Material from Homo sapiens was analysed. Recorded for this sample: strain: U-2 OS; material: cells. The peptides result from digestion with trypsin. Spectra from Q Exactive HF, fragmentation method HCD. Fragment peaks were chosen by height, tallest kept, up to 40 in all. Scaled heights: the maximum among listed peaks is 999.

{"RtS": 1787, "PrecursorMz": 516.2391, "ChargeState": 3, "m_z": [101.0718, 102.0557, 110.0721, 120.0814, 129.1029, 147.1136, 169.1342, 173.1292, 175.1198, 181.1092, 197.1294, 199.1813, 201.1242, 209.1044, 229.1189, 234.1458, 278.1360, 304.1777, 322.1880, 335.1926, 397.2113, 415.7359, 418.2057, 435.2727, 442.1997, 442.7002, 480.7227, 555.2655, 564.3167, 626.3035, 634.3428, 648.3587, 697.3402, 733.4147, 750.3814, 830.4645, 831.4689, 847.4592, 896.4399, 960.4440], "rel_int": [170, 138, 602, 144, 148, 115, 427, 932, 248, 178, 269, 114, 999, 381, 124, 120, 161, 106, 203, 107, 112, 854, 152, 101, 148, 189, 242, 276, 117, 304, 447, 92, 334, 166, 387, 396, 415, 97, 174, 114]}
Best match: DLETQPHM[+15.9949]QEFR
ID confidence: probable, 90%
Modified residues: oxidation on M8
Intensity explained: 30%
Bond coverage: 4 of 11
Source protein: Prolyl 3-hydroxylase 1 (P3H1, Q32P28)
Residues: 199-210
Protein's organism: Homo sapiens
Explained peaks: 175.1198: y1, 322.1880: y2, 960.4440: y7, 480.7227: y7^2+, 229.1189: b2, 304.1777: y2-H2O, 896.4399: y7-CH4SO, 201.1242: a2, 101.0718: imm. Q, 102.0557: imm. E, 110.0721: imm. H, 120.0814: imm. F
Looks chimeric with: HALLEADVAAHQDR (3+, m/z 515.93): 209.1044: b2, 418.2057: y3, 435.2727: b4, 555.2655: y4, 564.3167: b5, 626.3035: y5, 697.3402: y6, 750.3814: b7